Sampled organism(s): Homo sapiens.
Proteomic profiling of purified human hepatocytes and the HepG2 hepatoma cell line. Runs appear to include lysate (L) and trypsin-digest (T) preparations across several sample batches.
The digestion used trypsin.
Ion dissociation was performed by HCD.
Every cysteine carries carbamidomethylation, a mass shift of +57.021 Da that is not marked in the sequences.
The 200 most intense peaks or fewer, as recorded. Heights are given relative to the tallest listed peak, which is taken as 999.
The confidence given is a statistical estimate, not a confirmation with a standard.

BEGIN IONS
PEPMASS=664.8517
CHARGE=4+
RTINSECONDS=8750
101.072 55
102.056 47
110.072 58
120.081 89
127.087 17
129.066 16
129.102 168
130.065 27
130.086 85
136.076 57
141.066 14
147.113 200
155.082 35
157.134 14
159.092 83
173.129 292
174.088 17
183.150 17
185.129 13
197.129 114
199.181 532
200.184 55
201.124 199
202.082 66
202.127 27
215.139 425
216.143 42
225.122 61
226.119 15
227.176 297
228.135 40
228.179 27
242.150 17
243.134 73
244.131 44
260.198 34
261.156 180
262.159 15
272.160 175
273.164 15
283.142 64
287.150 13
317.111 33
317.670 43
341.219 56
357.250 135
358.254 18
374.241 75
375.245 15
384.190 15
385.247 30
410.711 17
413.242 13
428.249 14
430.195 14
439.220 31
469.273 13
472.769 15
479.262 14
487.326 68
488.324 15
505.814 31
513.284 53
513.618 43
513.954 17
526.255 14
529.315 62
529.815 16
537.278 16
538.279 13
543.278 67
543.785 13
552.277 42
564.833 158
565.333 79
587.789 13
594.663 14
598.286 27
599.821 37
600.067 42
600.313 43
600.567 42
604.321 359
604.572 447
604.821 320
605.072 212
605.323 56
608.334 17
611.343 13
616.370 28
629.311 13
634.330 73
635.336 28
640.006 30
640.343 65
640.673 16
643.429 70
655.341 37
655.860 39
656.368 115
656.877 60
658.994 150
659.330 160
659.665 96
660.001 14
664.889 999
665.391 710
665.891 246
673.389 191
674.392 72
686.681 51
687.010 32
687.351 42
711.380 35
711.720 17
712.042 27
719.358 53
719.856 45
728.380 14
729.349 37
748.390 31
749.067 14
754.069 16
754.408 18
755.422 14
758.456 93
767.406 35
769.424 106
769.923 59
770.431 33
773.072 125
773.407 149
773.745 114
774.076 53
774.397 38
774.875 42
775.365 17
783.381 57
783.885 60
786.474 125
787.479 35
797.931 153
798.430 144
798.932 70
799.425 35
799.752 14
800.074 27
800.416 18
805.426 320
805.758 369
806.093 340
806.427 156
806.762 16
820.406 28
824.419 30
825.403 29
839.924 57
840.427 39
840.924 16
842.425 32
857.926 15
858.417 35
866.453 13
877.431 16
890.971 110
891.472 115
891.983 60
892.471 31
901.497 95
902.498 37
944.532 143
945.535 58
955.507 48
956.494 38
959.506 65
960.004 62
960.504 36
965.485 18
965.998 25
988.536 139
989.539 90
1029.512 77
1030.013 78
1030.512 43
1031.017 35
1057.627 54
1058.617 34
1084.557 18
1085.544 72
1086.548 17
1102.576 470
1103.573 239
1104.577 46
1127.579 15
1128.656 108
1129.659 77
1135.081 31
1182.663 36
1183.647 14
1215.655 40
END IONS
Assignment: ELPGQTLHWGPEATEAAGRGLQPLK [firm]
Formula: C118H186N34O36
Mass error: +0.3 ppm
Species: Homo sapiens
Precursor neutral mass: 2655.378 Da
Residues whose order the peaks leave open: E1-L2, T6-L7, P11-E12, A13-E15, A16-Q22
Marked peaks: {"101.072": "imm Q", "102.056": "a1", "110.072": "imm H", "129.102": "y1-H2O", "130.086": "y1-NH3", "147.113": "y1", "159.092": "imm W", "215.139": "a2", "216.143": "a2 iso1", "225.122": "b2-H2O", "243.134": "b2", "260.198": "y2", "283.142": "PGQ internal", "357.250": "y3", "358.254": "y3 iso1", "384.190": "PGQT internal", "505.814": "y10²⁺", "513.284": "y15³⁺", "513.618": "y15³⁺ iso1", "513.954": "y15³⁺ iso2", "538.279": "TLHW internal", "604.321": "y23⁴⁺", "604.572": "y23⁴⁺ iso1", "604.821": "y23⁴⁺ iso2", "605.072": "y23⁴⁺ iso3", "634.330": "PGQTLH internal", "635.336": "PGQTLH internal iso1", "640.006": "y18³⁺", "640.343": "y18³⁺ iso1", "640.673": "y18³⁺ iso2", "656.368": "y13²⁺", "711.380": "y20³⁺", "711.720": "y20³⁺ iso1", "754.069": "y21³⁺", "754.408": "y21³⁺ iso1", "769.424": "y15²⁺", "769.923": "y15²⁺ iso1", "770.431": "y15²⁺ iso2", "773.072": "y22³⁺", "773.407": "y22³⁺ iso1", "773.745": "y22³⁺ iso2", "774.076": "y22³⁺ iso3", "797.931": "y16²⁺", "798.430": "y16²⁺ iso1", "798.932": "y16²⁺ iso2", "805.426": "y23³⁺", "805.758": "y23³⁺ iso1", "806.093": "y23³⁺ iso2", "806.427": "y23³⁺ iso3", "890.971": "y17²⁺", "891.472": "y17²⁺ iso1", "959.506": "y18²⁺", "960.004": "y18²⁺ iso1", "960.504": "y18²⁺ iso2"}